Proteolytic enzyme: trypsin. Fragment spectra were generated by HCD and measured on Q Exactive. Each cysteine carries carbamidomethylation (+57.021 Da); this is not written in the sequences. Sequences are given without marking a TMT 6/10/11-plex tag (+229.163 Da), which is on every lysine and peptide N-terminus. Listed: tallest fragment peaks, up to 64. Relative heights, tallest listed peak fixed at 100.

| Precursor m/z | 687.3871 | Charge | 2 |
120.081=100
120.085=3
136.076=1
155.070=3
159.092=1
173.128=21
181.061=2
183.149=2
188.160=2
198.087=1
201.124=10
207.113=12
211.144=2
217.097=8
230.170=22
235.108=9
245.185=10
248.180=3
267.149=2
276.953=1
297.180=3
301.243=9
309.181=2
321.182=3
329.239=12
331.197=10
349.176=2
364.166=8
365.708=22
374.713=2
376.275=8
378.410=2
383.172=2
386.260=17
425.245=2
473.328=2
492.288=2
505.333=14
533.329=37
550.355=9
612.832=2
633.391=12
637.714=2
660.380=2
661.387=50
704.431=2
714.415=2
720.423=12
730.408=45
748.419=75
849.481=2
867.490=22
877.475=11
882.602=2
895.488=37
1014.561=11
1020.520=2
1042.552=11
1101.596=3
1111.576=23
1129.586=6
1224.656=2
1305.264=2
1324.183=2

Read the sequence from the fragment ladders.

Since the precursor at m/z 687.3871 has charge 2+, its neutral mass is 1372.760 Da.

Beginning at a proton (1.007), read the b ions from the N-terminus:
b1 329.239: +328.232 = V with the terminal +229.16
b2 386.260: +57.021 = G
b3 533.329: +147.069 = F
b4 661.387: +128.058 = Q
b5 748.419: +87.032 = S
b6 895.488: +147.069 = F
b7 1042.552: +147.064 = F
b8 1129.586: +87.034 = S
What remains between the final b ion and the whole peptide (MH+, less water)? 226.17 = a mass that would fit L/I + L/I

Partial sequence: VGFQSFFS<gap 226.17>.

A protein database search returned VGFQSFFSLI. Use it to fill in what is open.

The gap of 226.17 is LI, calculated 226.168.
The whole peptide comes to 1372.759 Da, against 1372.760 measured.

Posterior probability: 0.99
Ion assignments: 245.185 y2, 329.239 b1, 386.260 b2, 533.329 b3, 661.387 b4, 748.419 b5, 895.488 b6, 1042.552 b7, 1129.586 b8, 730.408 b5-H2O, 877.475 b6-H2O, 1111.576 b8-H2O, 1224.656 b9-H2O, 301.243 a1, 505.333 a3, 633.391 a4, 720.423 a5, 867.490 a6, 1014.561 a7, 1101.596 a8, 173.128 internal SL-CO, 201.124 internal SL, 207.113 internal SF-CO, 217.097 internal SF-H2O, 235.108 internal SF, 120.081 F immonium, 230.170 whole tag